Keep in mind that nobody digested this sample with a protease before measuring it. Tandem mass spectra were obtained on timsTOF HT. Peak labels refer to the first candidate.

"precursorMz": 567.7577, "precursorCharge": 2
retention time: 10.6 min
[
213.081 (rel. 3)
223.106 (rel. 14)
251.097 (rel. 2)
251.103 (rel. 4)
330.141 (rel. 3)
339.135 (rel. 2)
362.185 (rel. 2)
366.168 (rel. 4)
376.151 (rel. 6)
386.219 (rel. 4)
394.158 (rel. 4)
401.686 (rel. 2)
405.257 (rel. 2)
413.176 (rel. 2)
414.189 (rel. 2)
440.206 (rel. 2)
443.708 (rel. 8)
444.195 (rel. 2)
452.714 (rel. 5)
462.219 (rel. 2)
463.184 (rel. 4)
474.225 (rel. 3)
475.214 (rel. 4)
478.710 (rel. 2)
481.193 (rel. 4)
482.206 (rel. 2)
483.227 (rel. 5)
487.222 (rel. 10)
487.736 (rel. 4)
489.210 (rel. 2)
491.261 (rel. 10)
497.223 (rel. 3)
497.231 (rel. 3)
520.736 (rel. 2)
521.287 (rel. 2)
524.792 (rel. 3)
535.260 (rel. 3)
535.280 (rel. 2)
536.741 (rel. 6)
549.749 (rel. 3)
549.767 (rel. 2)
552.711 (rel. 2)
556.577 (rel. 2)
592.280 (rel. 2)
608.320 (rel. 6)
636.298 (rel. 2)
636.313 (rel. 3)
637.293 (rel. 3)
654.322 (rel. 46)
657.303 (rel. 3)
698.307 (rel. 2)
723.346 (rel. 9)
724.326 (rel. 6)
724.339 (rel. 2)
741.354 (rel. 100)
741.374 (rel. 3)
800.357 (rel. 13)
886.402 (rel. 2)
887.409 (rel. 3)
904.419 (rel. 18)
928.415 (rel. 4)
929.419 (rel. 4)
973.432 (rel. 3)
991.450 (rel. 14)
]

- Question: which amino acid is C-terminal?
  Serine [S].

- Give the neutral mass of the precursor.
  By the relation M = (m/z − 1.00728) × 2, M is 1133.501 Da.

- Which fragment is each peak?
  - 491.261: y4
- 654.322: y5 +Y
- 741.354: y6 +S
- 904.419: y7 +Y
- 452.714: y7++
- 991.450: y8 +S
- 394.158: b3 +[Acetyl]-TSY
- 481.193: b4 +S
- 800.357: b6 +YR
- 928.415: b7 +Q
- 474.225: y4-NH3
- 636.313: y5-H2O
- 637.293: y5-NH3
- 723.346: y6-H2O
- 724.326: y6-NH3
- 886.402: y7-H2O
- 443.708: y7-H2O++
- 444.195: y7-NH3++
- 973.432: y8-H2O
- 487.222: y8-H2O++
- 376.151: b3-H2O
- 463.184: b4-H2O
- 366.168: a3
- 223.106: SY-CO internal
- 251.103: SY internal
- 535.260: SYRQ internal
- 887.409: y7-H2O iso1
- 929.419: b7 iso1

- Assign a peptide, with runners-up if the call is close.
  [Acetyl]-TSYSYRQTS (prob. 99%)

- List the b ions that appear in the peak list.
  b3, b4, b6 and b7.

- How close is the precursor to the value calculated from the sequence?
  We calculate m/z 567.7567, so the error is +1.7 ppm.

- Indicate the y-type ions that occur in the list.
  y4, y5, y6, y7 and y8.